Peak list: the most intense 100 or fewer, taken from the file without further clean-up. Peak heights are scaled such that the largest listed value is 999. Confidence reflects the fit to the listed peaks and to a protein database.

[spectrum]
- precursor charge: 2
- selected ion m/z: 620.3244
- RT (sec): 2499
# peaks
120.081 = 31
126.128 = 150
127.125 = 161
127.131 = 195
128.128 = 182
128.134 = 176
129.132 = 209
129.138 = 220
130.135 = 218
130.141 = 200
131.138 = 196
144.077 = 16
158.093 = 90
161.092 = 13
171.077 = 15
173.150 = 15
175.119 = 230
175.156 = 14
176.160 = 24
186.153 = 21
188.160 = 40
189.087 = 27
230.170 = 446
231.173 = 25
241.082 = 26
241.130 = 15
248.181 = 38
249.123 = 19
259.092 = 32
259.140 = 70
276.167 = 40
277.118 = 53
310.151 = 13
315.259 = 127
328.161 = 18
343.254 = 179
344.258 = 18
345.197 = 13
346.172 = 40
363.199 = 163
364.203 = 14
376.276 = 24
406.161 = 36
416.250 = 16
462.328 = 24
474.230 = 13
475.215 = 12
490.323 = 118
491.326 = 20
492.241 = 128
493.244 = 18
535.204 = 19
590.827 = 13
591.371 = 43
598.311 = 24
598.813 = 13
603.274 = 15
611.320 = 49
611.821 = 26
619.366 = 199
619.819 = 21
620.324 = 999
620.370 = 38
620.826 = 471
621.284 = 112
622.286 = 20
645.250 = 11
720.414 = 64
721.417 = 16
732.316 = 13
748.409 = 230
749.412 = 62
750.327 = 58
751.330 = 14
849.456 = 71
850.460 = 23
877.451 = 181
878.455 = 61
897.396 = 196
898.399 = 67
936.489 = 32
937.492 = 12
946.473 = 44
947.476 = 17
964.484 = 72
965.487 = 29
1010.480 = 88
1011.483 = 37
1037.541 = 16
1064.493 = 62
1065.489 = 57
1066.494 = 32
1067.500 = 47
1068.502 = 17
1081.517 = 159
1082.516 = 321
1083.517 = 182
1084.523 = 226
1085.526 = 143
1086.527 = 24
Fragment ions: 120.081 imm(F), 126.128 reporter, 127.125 reporter, 127.131 reporter, 128.128 reporter, 128.134 reporter, 129.132 reporter, 129.138 reporter, 130.135 reporter, 130.141 reporter, 131.138 reporter, 158.093 y1-NH3, 161.092 int ST-CO, 171.077 int ST-H2O, 175.119 y1, 189.087 int ST, 230.170 whole tag, 231.173 whole tag isotope, 241.082 int EE-H2O, 249.123 int FE-CO, 259.092 int EE, 259.140 y2-NH3, 276.167 y2, 277.118 int FE, 315.259 a1, 343.254 b1, 344.258 b1 isotope, 346.172 y3-NH3, 363.199 y3, 364.203 y3 isotope, 406.161 int FEE, 462.328 a2, 474.230 y4-H2O, 475.215 y4-NH3, 490.323 b2, 491.326 b2 isotope, 492.241 y4, 493.244 y4 isotope, 535.204 int FEEE, 591.371 a3, 603.274 y5-H2O, 611.320 parent-H2O 2+, 611.821 parent-H2O 2+ isotope, 620.324 parent 2+, 620.826 parent 2+ isotope, 720.414 a4, 721.417 a4 isotope, 732.316 y6-H2O, 748.409 b4, 749.412 b4 isotope, 750.327 y6, 751.330 y6 isotope, 849.456 a5, 850.460 a5 isotope, 877.451 b5, 878.455 b5 isotope, 897.396 y7, 898.399 y7 isotope, 936.489 a6, 937.492 a6 isotope, 946.473 b6-H2O, 947.476 b6-H2O isotope, 964.484 b6, 965.487 b6 isotope
Putative IDs:
  [TMT6plex]-LFEEESTR	99%
PTMs: a TMT 6/10/11-plex tag on the N-terminus
Calculated monoisotopic mass: 1238.6346 Da
Intensity explained: 76%
Bond coverage: 6 of 7

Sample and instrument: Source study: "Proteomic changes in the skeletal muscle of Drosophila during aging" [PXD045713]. Sample species: Drosophila melanogaster. Conditions of this sample: run type: fraction series; strain: w1118; material: thorax (skeletal muscle), male; mixed conditions: age 1 week and 8 weeks; fraction: 11. The protein sample was treated with trypsin for digestion. Instrument and fragmentation method: Orbitrap Fusion, HCD.